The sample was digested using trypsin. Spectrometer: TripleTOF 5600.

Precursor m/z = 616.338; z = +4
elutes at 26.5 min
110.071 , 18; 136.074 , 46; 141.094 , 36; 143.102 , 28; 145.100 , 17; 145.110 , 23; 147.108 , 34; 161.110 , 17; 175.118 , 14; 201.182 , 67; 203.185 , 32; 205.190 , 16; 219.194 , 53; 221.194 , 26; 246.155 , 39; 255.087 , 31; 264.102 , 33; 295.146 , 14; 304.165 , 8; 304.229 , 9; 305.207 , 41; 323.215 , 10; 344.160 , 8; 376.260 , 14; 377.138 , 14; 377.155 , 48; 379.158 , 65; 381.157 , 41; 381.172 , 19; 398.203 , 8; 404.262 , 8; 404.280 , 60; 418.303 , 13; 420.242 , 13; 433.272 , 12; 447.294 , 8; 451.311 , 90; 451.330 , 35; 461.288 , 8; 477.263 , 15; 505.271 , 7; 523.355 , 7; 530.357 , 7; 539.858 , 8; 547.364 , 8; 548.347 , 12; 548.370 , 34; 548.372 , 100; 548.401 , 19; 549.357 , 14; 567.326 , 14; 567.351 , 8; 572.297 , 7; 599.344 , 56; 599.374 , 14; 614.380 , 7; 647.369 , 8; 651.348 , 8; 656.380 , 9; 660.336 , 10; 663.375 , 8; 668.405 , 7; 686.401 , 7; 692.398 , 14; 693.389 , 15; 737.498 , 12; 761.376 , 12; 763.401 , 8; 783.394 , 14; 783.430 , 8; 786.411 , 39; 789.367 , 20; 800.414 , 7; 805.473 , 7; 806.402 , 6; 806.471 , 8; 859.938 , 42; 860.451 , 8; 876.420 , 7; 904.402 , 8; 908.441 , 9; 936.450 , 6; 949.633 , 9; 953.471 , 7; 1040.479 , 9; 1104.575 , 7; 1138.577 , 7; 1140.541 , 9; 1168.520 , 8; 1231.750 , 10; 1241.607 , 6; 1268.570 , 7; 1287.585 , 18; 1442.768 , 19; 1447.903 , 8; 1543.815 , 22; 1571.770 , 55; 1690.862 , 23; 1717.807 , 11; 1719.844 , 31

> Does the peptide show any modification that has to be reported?
Yep: an iTRAQ 8-plex tag on the N-terminus and an iTRAQ 8-plex tag on K16.

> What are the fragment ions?
451.311 y1 +K(+304.21)
548.370 y2 +P
404.280 b1 +(+304.21)-V
567.351 b2 +Y
668.405 b3 +T
783.430 b4 +D
1442.768 b10
1571.770 b11 +E
786.411 b11(2+)
859.938 b12(2+) +F
908.441 b13(2+) +P
953.471 b6-H2O
1543.815 a11
136.074 immonium Y

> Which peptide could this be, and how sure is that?
(+304.21)-VYTDSTSIRDEFPVPK(+304.21) (secure)

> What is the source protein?
L-ascorbate oxidase (Ahy_A08g037718, A0A445BRK8), residues 541 to 556.

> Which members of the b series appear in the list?
b1, b2, b3, b4, b10, b11, b12 and b13.